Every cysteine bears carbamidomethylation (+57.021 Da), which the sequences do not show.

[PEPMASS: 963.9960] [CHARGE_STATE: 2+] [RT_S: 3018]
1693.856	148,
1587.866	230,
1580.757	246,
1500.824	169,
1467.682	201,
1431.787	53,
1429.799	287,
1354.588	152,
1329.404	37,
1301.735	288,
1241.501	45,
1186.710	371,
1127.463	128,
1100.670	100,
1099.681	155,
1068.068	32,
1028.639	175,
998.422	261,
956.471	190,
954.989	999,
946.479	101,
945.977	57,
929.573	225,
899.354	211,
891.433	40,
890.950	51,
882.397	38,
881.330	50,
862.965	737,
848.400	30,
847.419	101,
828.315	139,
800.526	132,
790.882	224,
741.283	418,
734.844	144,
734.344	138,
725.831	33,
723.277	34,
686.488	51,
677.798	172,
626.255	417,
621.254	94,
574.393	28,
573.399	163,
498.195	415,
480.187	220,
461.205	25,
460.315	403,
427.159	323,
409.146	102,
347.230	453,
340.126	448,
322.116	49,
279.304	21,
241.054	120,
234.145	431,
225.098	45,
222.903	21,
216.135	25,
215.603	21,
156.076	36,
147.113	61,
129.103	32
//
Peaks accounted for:
147.113  y1 +K
234.145  y2 +S
347.230  y3 +L
460.315  y4 +L
573.399  y5 +L
686.488  y6 +L
800.526  y7 +N
929.573  y8 +E
1028.639  y9 +V
1099.681  y10 +A
1186.710  y11 +S
1301.735  y12 +D
1429.799  y13 +Q
1500.824  y14 +A
1587.866  y15 +S
862.965  y16++ +H
340.126  b3 +SN(+0.98)H
427.159  b4 +S
498.195  b5 +A
626.255  b6 +Q
741.283  b7 +D
828.315  b8 +S
899.354  b9 +A
998.422  b10 +V
1127.463  b11 +E
1241.501  b12 +N
621.254  b12++
1354.588  b13 +L
677.798  b13++
1467.682  b14 +L
734.344  b14++
1580.757  b15 +L
790.882  b15++
1693.856  b16 +L
847.419  b16++
890.950  b17++ +S
129.103  y1-H2O
216.135  y2-H2O
322.116  b3-H2O
409.146  b4-H2O
480.187  b5-H2O
723.277  b7-H2O
725.831  b14-NH3++
954.989  parent-H2O++
225.098  internal-HS
734.844  b14++ M+1
Matches:
1. SN(+0.98)HSAQDSAVENLLLLSK (firm)
Elemental formula: C81H135N23O31; Calculated monoisotopic mass: 1925.9694 Da; Share of listed intensity explained: 91%; Backbone bonds with an ion: 16 of 17; Organism: Homo sapiens; Observed mass: 1925.977 Da

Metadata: Organism: Homo sapiens. Peptides were generated by digestion with trypsin. Ions fragmented via HCD.